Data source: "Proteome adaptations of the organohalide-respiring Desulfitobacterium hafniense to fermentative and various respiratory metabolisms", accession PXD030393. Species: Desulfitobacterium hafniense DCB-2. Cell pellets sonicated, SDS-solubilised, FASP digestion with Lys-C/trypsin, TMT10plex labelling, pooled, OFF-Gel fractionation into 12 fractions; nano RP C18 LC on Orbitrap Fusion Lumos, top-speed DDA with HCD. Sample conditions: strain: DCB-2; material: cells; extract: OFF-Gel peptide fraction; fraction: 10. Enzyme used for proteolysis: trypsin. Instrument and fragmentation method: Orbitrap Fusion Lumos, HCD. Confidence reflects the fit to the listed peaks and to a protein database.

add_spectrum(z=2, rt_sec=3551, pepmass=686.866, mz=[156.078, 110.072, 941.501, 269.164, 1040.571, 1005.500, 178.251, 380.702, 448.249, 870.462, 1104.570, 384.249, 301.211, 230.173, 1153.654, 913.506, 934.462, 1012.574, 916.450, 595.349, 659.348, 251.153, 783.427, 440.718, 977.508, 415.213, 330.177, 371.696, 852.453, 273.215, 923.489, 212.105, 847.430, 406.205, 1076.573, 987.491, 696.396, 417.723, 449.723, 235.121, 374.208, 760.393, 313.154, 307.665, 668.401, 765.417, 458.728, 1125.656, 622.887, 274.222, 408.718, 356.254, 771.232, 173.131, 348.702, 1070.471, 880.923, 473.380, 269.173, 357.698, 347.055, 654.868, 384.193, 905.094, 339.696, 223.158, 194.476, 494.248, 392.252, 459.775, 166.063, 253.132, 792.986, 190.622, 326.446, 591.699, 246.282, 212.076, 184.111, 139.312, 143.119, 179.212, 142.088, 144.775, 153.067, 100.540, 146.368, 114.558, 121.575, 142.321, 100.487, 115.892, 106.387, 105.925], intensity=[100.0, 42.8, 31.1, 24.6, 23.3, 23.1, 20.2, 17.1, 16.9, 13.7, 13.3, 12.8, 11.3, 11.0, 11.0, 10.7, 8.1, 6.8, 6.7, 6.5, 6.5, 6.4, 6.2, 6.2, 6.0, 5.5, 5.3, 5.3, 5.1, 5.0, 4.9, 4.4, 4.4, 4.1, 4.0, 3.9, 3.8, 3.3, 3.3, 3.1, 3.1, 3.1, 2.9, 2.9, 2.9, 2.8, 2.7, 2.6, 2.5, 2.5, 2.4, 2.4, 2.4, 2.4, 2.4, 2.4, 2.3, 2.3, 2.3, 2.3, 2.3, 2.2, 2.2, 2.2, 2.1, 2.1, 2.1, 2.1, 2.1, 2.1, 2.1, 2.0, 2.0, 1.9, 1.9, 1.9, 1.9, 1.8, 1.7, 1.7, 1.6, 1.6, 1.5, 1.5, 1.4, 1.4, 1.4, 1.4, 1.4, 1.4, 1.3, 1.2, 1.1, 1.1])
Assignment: [+229.1629]-AM[+15.9949]PNTSSAVLH
Est. probability: 99%
Theoretical neutral mass: 1371.7019 Da; Intensity explained: 68%; Bonds covered: 9 of 10; Protein match: Pyrroline-5-carboxylate reductase (proC, B8FUB4); Organism: Desulfitobacterium hafniense; Specificity: one end was not made by the enzyme
Identified fragments:
110.07  imm. H
156.08  y1
184.11  internal PN-CO
212.11  internal PN
230.17  tag ion
251.15  y2-H2O
269.16  y2
273.22  a1
301.21  b1
313.15  internal PNT
357.70  y7++
384.25  b2-CH4SO
406.21  y8-NH3++
448.25  b2
595.35  b4-CH4SO
654.87  precursor-CH4SO++
659.35  b4
696.40  b5-CH4SO
760.39  b5
783.43  b6-CH4SO
847.43  b6
870.46  b7-CH4SO
916.45  b7-H2O
934.46  b7
941.50  b8-CH4SO
977.51  a8
987.49  b8-H2O
1005.50  b8
1040.57  b9-CH4SO
1076.57  a9
1104.57  b9
1153.65  b10-CH4SO